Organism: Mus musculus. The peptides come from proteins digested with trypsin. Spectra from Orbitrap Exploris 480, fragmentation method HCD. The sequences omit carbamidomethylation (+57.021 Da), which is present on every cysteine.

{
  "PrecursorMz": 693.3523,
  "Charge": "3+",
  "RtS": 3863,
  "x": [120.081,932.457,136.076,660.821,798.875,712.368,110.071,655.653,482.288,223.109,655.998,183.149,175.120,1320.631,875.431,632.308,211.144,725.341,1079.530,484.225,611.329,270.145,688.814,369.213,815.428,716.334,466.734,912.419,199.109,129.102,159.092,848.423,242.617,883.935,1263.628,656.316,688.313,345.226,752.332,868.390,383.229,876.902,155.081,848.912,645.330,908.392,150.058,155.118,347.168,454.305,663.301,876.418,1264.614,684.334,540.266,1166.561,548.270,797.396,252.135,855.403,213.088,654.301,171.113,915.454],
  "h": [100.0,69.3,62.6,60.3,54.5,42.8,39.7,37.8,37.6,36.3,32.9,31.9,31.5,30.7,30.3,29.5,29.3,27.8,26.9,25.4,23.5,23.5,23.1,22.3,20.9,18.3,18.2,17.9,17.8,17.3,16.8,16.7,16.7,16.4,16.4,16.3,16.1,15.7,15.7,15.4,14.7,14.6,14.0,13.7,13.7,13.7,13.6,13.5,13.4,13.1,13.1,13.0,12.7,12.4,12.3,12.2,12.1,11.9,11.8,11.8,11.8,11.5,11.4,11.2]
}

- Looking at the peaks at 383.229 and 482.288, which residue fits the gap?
  The difference is 99.059, which corresponds to valine (V), residue mass 99.068.

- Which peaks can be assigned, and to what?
  m/z 175.120: y1 +R
m/z 345.226: y3 +AV
m/z 611.329: y5 +EH
m/z 712.368: y6 +T
m/z 875.431: y7 +Y
m/z 932.457: y8 +G
m/z 466.734: y8^2
m/z 1079.530: y9 +F
m/z 540.266: y9^2
m/z 1166.561: y10 +S
m/z 1263.628: y11 +P
m/z 632.308: y11^2
m/z 1320.631: y12 +G
m/z 660.821: y12^2
m/z 725.341: y13^2 +E
m/z 798.875: y14^2 +F
m/z 848.423: y15^2 +V
m/z 883.935: y16^2 +A
m/z 655.653: y18^3 +PT
m/z 211.144: b2 +LP
m/z 383.229: b4 +TA
m/z 482.288: b5 +V
m/z 815.428: b8 +FEG
m/z 716.334: y13-H2O^2
m/z 183.149: a2
m/z 454.305: a5
m/z 155.081: internal GP
m/z 171.113: internal AV
m/z 199.109: internal PT
m/z 252.135: internal PTA-H2O
m/z 270.145: internal PTA
m/z 369.213: internal PTAV
m/z 110.071: immonium H
m/z 120.081: immonium F
m/z 136.076: immonium Y

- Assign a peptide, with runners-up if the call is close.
  LPTAVFEGPSFGYTEHAVR
Confidence: very strong, 99%